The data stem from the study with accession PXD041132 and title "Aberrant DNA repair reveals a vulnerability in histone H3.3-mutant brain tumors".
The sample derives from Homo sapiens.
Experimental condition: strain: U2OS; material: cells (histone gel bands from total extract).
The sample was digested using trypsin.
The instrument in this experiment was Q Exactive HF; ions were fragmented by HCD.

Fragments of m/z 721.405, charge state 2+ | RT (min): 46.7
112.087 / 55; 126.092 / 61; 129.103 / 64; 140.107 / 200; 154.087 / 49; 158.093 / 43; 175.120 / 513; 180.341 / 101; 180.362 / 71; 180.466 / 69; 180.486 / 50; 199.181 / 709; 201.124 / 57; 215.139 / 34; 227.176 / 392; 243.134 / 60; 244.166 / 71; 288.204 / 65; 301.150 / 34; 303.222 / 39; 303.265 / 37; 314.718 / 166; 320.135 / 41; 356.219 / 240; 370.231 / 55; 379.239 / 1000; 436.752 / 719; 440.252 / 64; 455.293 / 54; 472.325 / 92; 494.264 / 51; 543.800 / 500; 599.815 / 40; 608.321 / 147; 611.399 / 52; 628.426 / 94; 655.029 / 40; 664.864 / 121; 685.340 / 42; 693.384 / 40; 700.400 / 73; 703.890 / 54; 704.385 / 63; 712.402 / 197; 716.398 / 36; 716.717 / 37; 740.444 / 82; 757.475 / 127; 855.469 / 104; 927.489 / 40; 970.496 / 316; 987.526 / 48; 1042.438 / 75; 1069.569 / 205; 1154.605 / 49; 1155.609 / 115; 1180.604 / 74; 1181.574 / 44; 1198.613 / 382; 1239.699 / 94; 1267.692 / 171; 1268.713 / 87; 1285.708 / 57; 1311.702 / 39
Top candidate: LIEVDDERK[+56.0262]LR (90%)
Elemental formula: C62H108N18O21 | Monoisotopic mass: 1440.7936 Da | Backbone bonds with an ion: 10 of 10 | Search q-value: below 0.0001 | Observed mass: 1440.795 Da | Residues the ladder does not order: none
Fragment assignments: 112.087 Imm-R-NH3; 158.093 y1-NH3; 175.120 y1; 199.181 a2; 215.139 internal-IE-CO; 227.176 b2; 243.134 internal-IE; 288.204 y2; 356.219 b3; 370.231 y5-H2O(2+); 379.239 y5(2+); 436.752 y6(2+); 455.293 b4; 472.325 y3; 494.264 y7(2+); 543.800 y8(2+); 608.321 y9(2+); 611.399 y4-NH3; 628.426 y4; 664.864 y10(2+); 685.340 b6; 712.402 precursor-H2O(2+); 740.444 y5-NH3; 757.475 y5; 855.469 y6-NH3; 970.496 b8; 987.526 y7; 1069.569 y8-NH3; 1154.605 b9; 1198.613 y9-NH3; 1239.699 a10; 1267.692 b10; 1311.702 y10-NH3